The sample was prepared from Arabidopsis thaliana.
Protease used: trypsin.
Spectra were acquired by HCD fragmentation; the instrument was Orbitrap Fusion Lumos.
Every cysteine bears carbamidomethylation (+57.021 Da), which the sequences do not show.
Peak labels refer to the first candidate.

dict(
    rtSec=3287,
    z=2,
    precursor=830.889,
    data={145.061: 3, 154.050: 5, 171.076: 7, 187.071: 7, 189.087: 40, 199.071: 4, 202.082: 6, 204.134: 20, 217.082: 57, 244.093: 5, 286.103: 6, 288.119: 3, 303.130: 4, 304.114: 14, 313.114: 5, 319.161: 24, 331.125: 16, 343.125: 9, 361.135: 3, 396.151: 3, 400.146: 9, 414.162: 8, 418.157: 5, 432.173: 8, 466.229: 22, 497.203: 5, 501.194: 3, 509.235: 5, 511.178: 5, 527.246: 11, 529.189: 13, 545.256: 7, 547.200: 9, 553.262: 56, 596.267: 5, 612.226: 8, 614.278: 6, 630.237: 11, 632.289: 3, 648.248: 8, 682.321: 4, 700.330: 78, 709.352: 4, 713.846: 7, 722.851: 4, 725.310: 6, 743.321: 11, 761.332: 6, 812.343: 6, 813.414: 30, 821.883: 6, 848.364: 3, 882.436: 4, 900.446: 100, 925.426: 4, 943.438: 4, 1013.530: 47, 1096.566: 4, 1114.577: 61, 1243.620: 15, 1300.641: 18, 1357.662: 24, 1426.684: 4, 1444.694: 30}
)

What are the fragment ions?
- 900.446: y8
- 700.330: y6
- 1114.577: y10
- 217.082: b2
- 553.262: y5
- 1013.530: y9
- 189.087: a2
- 1444.694: y14
- 813.414: y7
- 319.161: y3
- 1357.662: y13
- 466.229: y4
- 204.134: y2
- 1300.641: y12
- 331.125: int. ESGG
- 1243.620: y11
- 304.114: b3
- 529.189: b6-18
- 743.321: b8-18
- 630.237: b7-18
- 547.200: b6
- 400.146: b5-18
- 343.125: b4-18
- 648.248: b7
- 713.846: y14-18^2+
- 187.071: int. GE
- 202.082: int. SGG
- 286.103: b3-18
- 761.332: b8
- 821.883: prec-18^2+
- 244.093: int. GGE
- 418.157: b5
- 497.203: int. FSFD
- 1096.566: y10-18
- 943.438: b10-18
- 682.321: y6-18
- 199.071: b2-18
- 882.436: y8-18
- 1426.684: y14-18
- 722.851: y14^2+
- 145.061: int. SG
- 288.119: int. GET
- 848.364: b9
- 361.135: b4

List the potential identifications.
SESGGETLSIFSFDGK (prob. 99%)